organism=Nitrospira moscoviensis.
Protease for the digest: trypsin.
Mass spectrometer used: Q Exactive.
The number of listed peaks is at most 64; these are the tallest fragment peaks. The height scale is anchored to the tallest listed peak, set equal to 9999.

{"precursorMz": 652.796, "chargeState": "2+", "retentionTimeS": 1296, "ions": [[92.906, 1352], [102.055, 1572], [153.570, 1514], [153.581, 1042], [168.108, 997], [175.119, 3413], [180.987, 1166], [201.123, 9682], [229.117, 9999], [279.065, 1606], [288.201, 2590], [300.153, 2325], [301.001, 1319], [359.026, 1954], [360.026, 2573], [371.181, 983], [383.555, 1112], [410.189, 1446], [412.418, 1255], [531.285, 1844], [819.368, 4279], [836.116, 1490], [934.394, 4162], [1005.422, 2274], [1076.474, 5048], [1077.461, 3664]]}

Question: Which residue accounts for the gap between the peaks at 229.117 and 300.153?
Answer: The spacing of 71.036 matches alanine (A), whose residue mass is 71.037.

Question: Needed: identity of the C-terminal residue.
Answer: Arginine, i.e. R.

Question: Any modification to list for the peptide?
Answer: Yes. The peptide carries the following: carbamidomethylation on C6.

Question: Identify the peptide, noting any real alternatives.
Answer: VEAADC[+57.0215]QNEIR
How sure: secure, 99%

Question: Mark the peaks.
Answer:
ion	m/z
y1	175.119
y2	288.201
y4	531.285
y6	819.368
y6²⁺	410.189
y7	934.394
y8	1005.422
y9	1076.474
b2	229.117
b3	300.153
a2	201.123
imm E	102.055

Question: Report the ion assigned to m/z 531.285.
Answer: At m/z 531.285: y4, corresponding to the last 4 residues (NEIR), charge 1+.

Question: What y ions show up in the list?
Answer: y1, y2, y4, y6, y7, y8 and y9.